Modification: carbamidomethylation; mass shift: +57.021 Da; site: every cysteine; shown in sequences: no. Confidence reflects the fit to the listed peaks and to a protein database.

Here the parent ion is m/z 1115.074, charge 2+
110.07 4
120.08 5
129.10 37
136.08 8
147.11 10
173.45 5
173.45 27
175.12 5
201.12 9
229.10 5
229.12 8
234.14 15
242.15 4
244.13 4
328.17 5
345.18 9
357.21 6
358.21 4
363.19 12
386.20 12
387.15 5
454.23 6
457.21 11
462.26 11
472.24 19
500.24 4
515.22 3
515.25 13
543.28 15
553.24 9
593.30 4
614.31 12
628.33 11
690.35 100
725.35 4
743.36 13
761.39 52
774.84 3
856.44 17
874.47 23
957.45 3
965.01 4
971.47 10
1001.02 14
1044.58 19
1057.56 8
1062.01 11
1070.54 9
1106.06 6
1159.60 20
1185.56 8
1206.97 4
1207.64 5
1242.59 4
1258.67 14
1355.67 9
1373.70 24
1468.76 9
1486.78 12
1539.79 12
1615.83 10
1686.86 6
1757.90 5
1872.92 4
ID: DIKDAAEIDVDGIIAPMVESK
Confidence in the match: 99%
Modifications: none | Elemental formula: C96H161N23O35S | Calculated monoisotopic mass: 2228.1246 Da | Share of listed intensity explained: 83% | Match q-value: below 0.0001 | Protein match: HpcH_HpaI superfamily domain-containing protein (SMUL_2556, A0AA86AQH0) | Location: 64-84 | Precursor neutral mass: 2228.133 Da
Ions assigned: {"129.10": "y1-H2O", "147.11": "y1", "201.12": "a2", "229.10": "PM internal", "229.12": "b2", "234.14": "y2", "244.13": "KD internal", "328.17": "PMV internal", "345.18": "y3-H2O", "357.21": "b3", "363.19": "y3", "386.20": "KDAA internal", "387.15": "DAAE internal", "454.23": "b4-H2O", "457.21": "PMVE internal", "462.26": "y4", "472.24": "b4", "543.28": "b5", "593.30": "y5", "614.31": "b6", "690.35": "y6", "725.35": "b7-H2O", "743.36": "b7", "761.39": "y7", "856.44": "b8", "874.47": "y8", "971.47": "b9", "1001.02": "y19²⁺", "1044.58": "y10", "1057.56": "y20²⁺", "1070.54": "b10", "1106.06": "p-H2O²⁺", "1159.60": "y11", "1185.56": "b11", "1242.59": "b12", "1258.67": "y12", "1355.67": "b13", "1373.70": "y13", "1468.76": "b14", "1486.78": "y14", "1539.79": "b15", "1615.83": "y15", "1686.86": "y16", "1757.90": "y17", "1872.92": "y18"}

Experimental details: The study's record names Sulfurospirillum multivorans and Sulfurospirillum cavolei NBRC 109482. Conditions of this sample: material: cells; extract: crude extract, short SDS gel cleanup. Protein digestion was performed with trypsin. Instrument = Orbitrap Fusion; fragmentation = HCD.